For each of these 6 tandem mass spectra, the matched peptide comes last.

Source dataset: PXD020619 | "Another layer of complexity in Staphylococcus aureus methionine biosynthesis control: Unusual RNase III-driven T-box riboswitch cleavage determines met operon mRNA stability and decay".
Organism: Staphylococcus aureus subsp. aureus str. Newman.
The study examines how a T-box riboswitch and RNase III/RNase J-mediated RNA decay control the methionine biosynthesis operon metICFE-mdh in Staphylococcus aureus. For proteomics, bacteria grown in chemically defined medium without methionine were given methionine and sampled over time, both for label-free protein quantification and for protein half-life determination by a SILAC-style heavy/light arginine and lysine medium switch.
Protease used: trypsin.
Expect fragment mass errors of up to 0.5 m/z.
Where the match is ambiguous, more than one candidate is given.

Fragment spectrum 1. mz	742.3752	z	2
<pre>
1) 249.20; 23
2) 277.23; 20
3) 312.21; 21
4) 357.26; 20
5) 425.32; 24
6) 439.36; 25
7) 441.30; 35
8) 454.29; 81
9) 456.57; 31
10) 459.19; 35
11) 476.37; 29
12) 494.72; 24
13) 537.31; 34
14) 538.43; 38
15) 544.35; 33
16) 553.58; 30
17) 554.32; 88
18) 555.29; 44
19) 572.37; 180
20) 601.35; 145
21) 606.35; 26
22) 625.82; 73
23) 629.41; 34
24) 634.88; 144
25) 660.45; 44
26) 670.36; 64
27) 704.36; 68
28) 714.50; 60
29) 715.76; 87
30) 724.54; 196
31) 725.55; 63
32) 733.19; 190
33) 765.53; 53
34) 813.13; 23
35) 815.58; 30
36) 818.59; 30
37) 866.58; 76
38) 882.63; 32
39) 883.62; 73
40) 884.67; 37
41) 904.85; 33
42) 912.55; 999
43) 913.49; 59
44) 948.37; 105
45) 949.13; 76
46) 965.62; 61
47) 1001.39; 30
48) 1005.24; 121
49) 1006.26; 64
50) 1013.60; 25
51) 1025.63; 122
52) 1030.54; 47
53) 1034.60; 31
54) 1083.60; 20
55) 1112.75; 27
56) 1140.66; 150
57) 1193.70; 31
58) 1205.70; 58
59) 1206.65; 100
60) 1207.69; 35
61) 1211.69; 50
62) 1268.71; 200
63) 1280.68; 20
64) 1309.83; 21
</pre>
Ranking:
#1 SQQDLPTLFYSGK - firm
Formula: C67H102N16O22
Precursor mass error: +0.3 ppm
Matched intensity: 59%
Bonds covered: 10 of 12
Stretches of unproven order: S1-Q2, G12-K13
Peaks accounted for: b4-18 (441.30), y4 (454.29), b4 (459.19), a5 (544.35), b5-18 (554.32), b5 (572.37), y5 (601.35), y11^2 (634.88), y6 (714.50), p-18^2 (733.19), y7 (815.58), b8-17 (866.58), b8 (883.62), b8+i (884.67), y8 (912.55), y8+i (913.49), b9-17 (1013.60), y9 (1025.63), b9 (1030.54), y10 (1140.66), b10 (1193.70), y11 (1268.71), b11 (1280.68)

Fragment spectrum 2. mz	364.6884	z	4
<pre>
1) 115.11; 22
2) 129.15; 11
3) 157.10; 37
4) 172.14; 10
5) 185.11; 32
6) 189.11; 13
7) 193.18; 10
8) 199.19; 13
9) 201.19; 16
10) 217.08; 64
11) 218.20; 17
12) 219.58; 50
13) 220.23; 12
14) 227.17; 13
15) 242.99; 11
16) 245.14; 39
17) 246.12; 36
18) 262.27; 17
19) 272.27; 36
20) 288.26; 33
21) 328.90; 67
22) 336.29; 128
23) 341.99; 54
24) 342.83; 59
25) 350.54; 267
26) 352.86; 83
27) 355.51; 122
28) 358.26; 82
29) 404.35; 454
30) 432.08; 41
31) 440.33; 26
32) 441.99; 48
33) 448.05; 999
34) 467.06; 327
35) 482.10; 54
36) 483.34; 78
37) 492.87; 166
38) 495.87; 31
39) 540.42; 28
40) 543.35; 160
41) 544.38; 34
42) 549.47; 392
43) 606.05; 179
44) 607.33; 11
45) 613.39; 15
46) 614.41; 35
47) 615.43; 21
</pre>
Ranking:
#1 GGMILC(cam)KEEYKK - good
Formula: C63H106N16O19S2
Precursor mass error: -1.1 ppm
Matched intensity: 57%
Bonds covered: 5 of 11
Stretches of unproven order: C6-K12
Peaks accounted for: b2 (115.11), y9^3 (404.35), y10^3 (448.05), y11^3 (467.06), y7^2 (492.87), y8^2 (549.47), y9^2 (606.05)

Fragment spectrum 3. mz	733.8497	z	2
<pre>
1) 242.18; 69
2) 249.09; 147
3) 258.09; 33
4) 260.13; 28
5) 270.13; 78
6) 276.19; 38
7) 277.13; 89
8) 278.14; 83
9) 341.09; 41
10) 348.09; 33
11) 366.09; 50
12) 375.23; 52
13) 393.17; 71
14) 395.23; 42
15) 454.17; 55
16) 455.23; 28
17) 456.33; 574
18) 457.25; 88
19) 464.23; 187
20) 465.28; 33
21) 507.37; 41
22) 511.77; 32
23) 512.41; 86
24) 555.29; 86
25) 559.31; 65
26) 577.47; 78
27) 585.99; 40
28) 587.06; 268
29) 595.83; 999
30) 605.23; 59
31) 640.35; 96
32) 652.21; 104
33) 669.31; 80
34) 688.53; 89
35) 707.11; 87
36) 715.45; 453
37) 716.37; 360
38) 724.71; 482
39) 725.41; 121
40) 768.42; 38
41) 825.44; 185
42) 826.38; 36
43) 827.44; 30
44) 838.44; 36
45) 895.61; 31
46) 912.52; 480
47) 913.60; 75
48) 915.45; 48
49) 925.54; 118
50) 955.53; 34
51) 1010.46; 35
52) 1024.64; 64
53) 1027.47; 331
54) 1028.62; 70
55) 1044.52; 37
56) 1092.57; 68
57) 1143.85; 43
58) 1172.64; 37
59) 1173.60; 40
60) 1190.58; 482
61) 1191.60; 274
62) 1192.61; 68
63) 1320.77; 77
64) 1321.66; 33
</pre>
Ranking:
#1 YIYDSGQQHVEK - firm
Formula: C65H95N17O22
Precursor mass error: +0.7 ppm
Matched intensity: 53%
Bonds covered: 9 of 11
Stretches of unproven order: Y1-I2, E11-K12
Peaks accounted for: a2 (249.09), y2-18 (258.09), b2-17 (260.13), y2 (276.19), b2 (277.13), y3 (375.23), y4 (512.41), b4 (555.29), y10^2 (595.83), y5 (640.35), p-18^2 (724.71), y6 (768.42), y7 (825.44), y7+i (826.38), b7 (827.44), y8 (912.52), y8+i (913.60), b8 (955.53), y9-17 (1010.46), y9 (1027.47), y9+i (1028.62), b9 (1092.57), y10-18 (1172.64), y10 (1190.58), b10 (1191.60), b10+i (1192.61)

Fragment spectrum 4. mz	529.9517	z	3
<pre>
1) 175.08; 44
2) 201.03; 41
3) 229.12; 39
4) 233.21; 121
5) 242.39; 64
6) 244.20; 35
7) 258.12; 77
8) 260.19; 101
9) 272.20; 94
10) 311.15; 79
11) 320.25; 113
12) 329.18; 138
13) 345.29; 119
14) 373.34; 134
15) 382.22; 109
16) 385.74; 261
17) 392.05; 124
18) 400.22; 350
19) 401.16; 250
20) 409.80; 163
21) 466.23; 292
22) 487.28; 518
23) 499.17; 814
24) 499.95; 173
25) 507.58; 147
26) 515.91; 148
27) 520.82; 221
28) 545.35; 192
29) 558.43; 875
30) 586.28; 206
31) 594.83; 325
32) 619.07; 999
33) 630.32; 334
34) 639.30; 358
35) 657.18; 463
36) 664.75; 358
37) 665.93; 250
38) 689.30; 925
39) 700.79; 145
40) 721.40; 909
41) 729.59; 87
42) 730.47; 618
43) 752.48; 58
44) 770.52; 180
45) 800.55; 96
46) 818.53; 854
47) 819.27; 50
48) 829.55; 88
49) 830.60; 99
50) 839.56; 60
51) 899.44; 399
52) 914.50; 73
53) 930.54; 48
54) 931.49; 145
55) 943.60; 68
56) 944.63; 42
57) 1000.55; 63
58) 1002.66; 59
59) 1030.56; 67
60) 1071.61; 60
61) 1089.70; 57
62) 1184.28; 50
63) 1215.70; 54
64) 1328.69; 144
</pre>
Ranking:
#1 GAEAAVSAIEMANLLK - firm
Formula: C68H118N18O23S
Precursor mass error: -0.3 ppm
Matched intensity: 75%
Bonds covered: 14 of 15
Stretches of unproven order: G1-A2
Peaks accounted for: y4^2 (244.20), b3 (258.12), y2 (260.19), b4-18 (311.15), b8-18^2 (320.25), b4 or b8^2 (329.18), y6^2 (345.29), y3 (373.34), b5-18 (382.22), b9^2 (385.74), b5 (400.22), y7^2 (409.80), y8^2 (466.23), y4 (487.28), b6 (499.17), b11^2 (515.91), y10^2 (545.35), y5 (558.43), b7 (586.28), y11^2 (594.83), y12^2 (630.32), b8 (657.18), b14^2 (664.75), y6 (689.30), b15^2 (721.40), y14^2 (730.47), b9-18 (752.48), b9 (770.52), y7-18 (800.55), y7 (818.53), b10 (899.44), y8-17 (914.50), y8 (931.49), y9 (1002.66), b11 (1030.56), y10-18 (1071.61), y10 (1089.70), b13 (1215.70), b14 (1328.69)

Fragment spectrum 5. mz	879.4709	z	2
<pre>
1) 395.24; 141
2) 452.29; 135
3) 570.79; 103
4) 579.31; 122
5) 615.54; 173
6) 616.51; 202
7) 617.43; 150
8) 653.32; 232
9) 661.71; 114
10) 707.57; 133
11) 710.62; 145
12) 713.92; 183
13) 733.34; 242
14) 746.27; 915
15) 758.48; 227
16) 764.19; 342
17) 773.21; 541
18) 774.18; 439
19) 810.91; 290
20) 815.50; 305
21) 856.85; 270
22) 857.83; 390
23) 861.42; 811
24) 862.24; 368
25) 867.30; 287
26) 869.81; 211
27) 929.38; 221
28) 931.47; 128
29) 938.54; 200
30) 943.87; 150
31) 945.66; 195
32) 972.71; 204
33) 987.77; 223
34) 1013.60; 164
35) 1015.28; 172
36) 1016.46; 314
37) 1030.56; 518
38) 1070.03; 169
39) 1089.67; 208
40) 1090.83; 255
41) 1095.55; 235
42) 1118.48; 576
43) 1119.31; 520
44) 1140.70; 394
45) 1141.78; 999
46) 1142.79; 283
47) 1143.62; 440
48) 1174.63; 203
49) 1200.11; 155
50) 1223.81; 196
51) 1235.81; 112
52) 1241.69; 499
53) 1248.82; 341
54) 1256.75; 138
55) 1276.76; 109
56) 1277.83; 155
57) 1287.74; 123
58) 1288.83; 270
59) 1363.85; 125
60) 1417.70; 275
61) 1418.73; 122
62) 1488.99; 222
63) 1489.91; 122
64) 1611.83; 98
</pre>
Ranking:
#1 TIVTSLITNEYQTFK - good
Formula: C80H128N18O26
Precursor mass error: +1.4 ppm
Matched intensity: 15%
Bonds covered: 8 of 14
Stretches of unproven order: T1-S5, E10-Y11, T13-F14
Peaks accounted for: y3 (395.24), b6 (615.54), b7-18 (710.62), y6 (815.50), y7 (929.38), y8-17 (1013.60), y8 (1030.56), y9 (1143.62), b11 (1235.81), y10 (1256.75), b12 (1363.85), b14 (1611.83)

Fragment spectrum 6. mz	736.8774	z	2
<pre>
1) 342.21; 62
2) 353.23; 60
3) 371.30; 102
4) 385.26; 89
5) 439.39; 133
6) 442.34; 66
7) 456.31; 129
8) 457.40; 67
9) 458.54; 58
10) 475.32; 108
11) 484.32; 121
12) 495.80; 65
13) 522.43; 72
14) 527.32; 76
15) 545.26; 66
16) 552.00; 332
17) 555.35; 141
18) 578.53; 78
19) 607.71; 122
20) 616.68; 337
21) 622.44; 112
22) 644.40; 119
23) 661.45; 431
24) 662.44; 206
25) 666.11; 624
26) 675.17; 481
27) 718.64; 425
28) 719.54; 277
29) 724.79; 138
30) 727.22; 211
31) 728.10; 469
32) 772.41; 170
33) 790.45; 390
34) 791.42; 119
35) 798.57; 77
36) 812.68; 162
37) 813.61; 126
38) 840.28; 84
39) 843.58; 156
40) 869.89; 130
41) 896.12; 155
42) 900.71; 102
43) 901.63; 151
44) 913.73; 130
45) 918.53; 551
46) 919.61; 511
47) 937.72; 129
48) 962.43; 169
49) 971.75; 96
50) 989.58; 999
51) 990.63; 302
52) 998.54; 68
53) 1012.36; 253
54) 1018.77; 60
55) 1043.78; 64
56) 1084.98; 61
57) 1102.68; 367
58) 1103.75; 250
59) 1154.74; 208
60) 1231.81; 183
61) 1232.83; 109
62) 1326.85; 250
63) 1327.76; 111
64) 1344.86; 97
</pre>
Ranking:
#1 AAVELAQEWRGDK - firm
Formula: C64H101N19O21
Precursor mass error: -1.1 ppm
Matched intensity: 56%
Bonds covered: 10 of 12
Stretches of unproven order: G11-D12
Peaks accounted for: b4-18 (353.23), b4 (371.30), a5 (456.31), y4 (475.32), b5 (484.32), y9^2 (552.00), b6 (555.35), y10^2 (616.68), y5-17 (644.40), y5 (661.45), y5+i (662.44), y11^2 (666.11), p-18^2 (728.10), y6 (790.45), y6+i (791.42), y7 (918.53), y8 (989.58), y8+i (990.63), b9 (998.54), y9 (1102.68), y9+i (1103.75), b10 (1154.74), y10 (1231.81), y10+i (1232.83), b12 (1326.85), b12+i (1327.76)